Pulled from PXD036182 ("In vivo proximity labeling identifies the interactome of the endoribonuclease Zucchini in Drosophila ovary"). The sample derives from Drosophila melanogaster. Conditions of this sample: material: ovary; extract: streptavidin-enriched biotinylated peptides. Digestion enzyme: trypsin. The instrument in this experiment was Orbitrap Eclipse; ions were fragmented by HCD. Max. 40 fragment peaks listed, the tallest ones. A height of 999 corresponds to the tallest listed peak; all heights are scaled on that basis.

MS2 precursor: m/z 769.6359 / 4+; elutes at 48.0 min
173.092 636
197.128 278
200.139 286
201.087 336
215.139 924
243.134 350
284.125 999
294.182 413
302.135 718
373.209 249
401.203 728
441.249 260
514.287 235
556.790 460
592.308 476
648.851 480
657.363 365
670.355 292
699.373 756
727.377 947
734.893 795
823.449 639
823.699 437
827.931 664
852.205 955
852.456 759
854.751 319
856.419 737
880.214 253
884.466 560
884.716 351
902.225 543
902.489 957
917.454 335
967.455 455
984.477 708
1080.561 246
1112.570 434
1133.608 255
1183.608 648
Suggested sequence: ATEVIYKNTLHC(triox)WATIAKQEGTGAFFK, 0.85
Modified residues: trioxidation on C12
Source protein: ADP,ATP carrier protein (sesB, Q26365)
Protein's organism: Drosophila melanogaster
Observed mass: 3074.514 Da
Order not fixed by the main ion series: A1-T2, Y6-C12, T22-A24, F26-K27
Assignments: 284.125 is b3-H2O, 727.377 is y7, 215.139 is internal-TL, 734.893 is y14^2, 699.373 is y13^2, 856.419 is y8, 401.203 is b4, 302.135 is b3, 984.477 is y9, 827.931 is y15^2, 1183.608 is y11, 173.092 is b2, 648.851 is y12^2, 592.308 is y11^2, 556.790 is y10^2, 967.455 is y9-NH3, 1112.570 is y10, 294.182 is y2, 854.751 is y22^3, 670.355 is y6, 200.139 is internal-AK, 197.128 is internal-TL-H2O, 441.249 is y3, 373.209 is a4, 514.287 is b5